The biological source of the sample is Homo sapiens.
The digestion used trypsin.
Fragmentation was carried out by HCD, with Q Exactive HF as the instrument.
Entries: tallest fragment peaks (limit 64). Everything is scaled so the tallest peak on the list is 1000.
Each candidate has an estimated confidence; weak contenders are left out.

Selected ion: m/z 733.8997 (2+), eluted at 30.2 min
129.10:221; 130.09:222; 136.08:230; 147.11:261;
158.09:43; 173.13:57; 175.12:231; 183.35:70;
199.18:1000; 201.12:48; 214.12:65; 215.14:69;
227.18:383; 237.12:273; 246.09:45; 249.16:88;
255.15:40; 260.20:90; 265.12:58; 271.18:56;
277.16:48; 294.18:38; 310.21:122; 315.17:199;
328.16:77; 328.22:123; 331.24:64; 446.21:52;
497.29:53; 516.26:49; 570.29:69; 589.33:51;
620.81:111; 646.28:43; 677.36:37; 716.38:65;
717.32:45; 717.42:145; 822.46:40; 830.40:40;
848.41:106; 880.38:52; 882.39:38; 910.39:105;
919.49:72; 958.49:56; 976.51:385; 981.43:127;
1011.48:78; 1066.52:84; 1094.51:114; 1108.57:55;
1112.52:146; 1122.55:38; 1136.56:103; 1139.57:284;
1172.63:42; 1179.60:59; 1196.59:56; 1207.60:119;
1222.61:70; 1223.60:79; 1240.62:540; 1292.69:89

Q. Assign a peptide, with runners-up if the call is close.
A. LITYGSDRTEALK - 0.99

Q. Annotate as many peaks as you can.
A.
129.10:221 [y1-H2O]; 130.09:222 [y1-NH3]; 136.08:230 [imm. Y]; 147.11:261 [y1];
158.09:43 [unknown]; 173.13:57 [unknown]; 175.12:231 [unknown]; 183.35:70 [unknown];
199.18:1000 [a2]; 201.12:48 [unknown]; 214.12:65 [unknown]; 215.14:69 [internal-IT];
227.18:383 [b2]; 237.12:273 [internal-TY-CO]; 246.09:45 [unknown]; 249.16:88 [unknown];
255.15:40 [unknown]; 260.20:90 [y2]; 265.12:58 [internal-TY]; 271.18:56 [unknown];
277.16:48 [unknown]; 294.18:38 [unknown]; 310.21:122 [b3-H2O]; 315.17:199 [unknown];
328.16:77 [unknown]; 328.22:123 [b3]; 331.24:64 [y3]; 446.21:52 [unknown];
497.29:53 [unknown]; 516.26:49 [unknown]; 570.29:69 [y10++]; 589.33:51 [unknown];
620.81:111 [y11++]; 646.28:43 [unknown]; 677.36:37 [y12++]; 716.38:65 [unknown];
717.32:45 [unknown]; 717.42:145 [y6]; 822.46:40 [unknown]; 830.40:40 [unknown];
848.41:106 [unknown]; 880.38:52 [unknown]; 882.39:38 [unknown]; 910.39:105 [unknown];
919.49:72 [y8]; 958.49:56 [y9-H2O]; 976.51:385 [y9]; 981.43:127 [unknown];
1011.48:78 [unknown]; 1066.52:84 [unknown]; 1094.51:114 [unknown]; 1108.57:55 [a10];
1112.52:146 [unknown]; 1122.55:38 [y10-NH3]; 1136.56:103 [b10]; 1139.57:284 [y10];
1172.63:42 [unknown]; 1179.60:59 [a11]; 1196.59:56 [unknown]; 1207.60:119 [b11];
1222.61:70 [y11-H2O]; 1223.60:79 [y11-H2O isotope]; 1240.62:540 [y11]; 1292.69:89 [unknown]

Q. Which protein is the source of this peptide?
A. Propionyl-CoA carboxylase alpha chain, mitochondrial (PCCA, P05165), residues 452 to 464.

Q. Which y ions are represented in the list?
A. y1, y2, y3, y6, y8, y9, y10, y11 and y12.

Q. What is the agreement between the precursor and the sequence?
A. Calc. m/z 733.8961, error +4.9 ppm.